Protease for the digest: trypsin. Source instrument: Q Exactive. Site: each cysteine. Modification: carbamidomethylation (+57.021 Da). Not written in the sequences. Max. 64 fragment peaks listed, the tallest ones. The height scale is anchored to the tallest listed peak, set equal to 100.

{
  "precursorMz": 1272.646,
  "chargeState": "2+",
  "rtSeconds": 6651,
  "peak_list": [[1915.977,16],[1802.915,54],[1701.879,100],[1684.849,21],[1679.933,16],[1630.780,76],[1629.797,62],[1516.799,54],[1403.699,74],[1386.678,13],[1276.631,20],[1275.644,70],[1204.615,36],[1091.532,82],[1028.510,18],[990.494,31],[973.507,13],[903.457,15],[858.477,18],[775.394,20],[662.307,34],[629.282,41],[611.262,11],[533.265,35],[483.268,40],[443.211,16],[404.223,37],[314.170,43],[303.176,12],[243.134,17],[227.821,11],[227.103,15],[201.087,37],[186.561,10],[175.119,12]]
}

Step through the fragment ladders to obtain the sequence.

With m/z 1272.646 and charge 2+, the precursor has a neutral mass of 2543.277 Da.

The y series is read from the C-terminus and starts from water plus a proton (19.018):
y1 175.119: +156.101 = R
y2 303.176: +128.057 = Q
y3 404.223: +101.047 = T
y4 533.265: +129.042 = E
y5 662.307: +129.042 = E
y6 775.394: +113.087 = L/I
y7 903.457: +128.063 = Q
y8 990.494: +87.037 = S
y9 1091.532: +101.038 = T
y10 1204.615: +113.083 = L/I
y11 1275.644: +71.029 = A
y12 1403.699: +128.055 = Q
y13 1516.799: +113.100 = L/I
y15 1701.879: +185.080 = a mass that would fit A + N, or G + Q
y16 1802.915: +101.036 = T
Last y ion to whole peptide (MH+): 741.37 = an unread stretch

b series, read from the N-terminus, beginning at a proton (1.007):
b2 201.087: +200.080 = a mass that would fit A + E
b3 314.170: +113.083 = L/I
b4 443.211: +129.041 = E
b? 629.282: +186.071 = a mass that would fit W, or A + D, or E + G

b 629.282 plus y 1802.915 differs from the neutral mass plus two protons by 113.09 = L/I

Together the steps give [gap 200.080]LE[gap 186.071]LT[gap 185.080]LQALTSQLEETQR, with each open stretch written as its mass. L = Leu or Ile.

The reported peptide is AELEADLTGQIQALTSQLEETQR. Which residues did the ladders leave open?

200.080: AE, 200.080 by calculation
186.071: AD, 186.064 by calculation
185.080: GQ, 185.080 by calculation
The peptide's calculated mass is 2543.271 Da.

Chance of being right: 99%
Matched peaks: y1 at 175.119 | b2 at 201.087 | internal-EL at 243.134 | y2 at 303.176 | b3 at 314.170 | y3 at 404.223 | b4 at 443.211 | y4 at 533.265 | b6-18 at 611.262 | b6 at 629.282 | y5 at 662.307 | y6 at 775.394 | y7 at 903.457 | y8 at 990.494 | y9 at 1091.532 | y10 at 1204.615 | y11 at 1275.644 | y12-17 at 1386.678 | y12 at 1403.699 | y13 at 1516.799 | y15-17 at 1684.849 | y15 at 1701.879 | y16 at 1802.915 | y17 at 1915.977